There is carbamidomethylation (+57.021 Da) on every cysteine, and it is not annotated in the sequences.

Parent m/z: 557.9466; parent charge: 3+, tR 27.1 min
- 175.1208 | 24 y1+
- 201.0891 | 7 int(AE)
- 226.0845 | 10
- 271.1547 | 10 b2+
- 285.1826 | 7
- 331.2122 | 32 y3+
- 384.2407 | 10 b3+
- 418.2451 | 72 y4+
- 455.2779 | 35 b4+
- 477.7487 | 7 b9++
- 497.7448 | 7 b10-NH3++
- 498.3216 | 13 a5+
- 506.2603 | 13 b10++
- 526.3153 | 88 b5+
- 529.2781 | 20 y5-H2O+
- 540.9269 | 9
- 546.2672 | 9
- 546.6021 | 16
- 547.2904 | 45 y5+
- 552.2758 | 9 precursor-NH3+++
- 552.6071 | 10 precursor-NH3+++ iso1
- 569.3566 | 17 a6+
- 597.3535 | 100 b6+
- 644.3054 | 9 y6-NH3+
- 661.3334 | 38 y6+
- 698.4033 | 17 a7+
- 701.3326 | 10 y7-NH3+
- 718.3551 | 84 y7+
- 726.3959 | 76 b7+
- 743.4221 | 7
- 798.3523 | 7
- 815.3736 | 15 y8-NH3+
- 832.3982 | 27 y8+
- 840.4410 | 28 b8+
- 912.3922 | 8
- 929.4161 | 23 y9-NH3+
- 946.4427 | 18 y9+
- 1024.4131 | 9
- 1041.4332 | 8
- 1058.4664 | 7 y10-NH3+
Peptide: NRIAAAENNGNESGVR, 0.99
Molecular formula: C65H110N26O26; Matched intensity: 91%; Cleavages seen: 13 of 15; Taxon: Homo sapiens; Residues the ladder does not order: N1-R2, G14-V15

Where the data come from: The biological source of the sample is Homo sapiens. Digested with trypsin. Fragmentation method: HCD.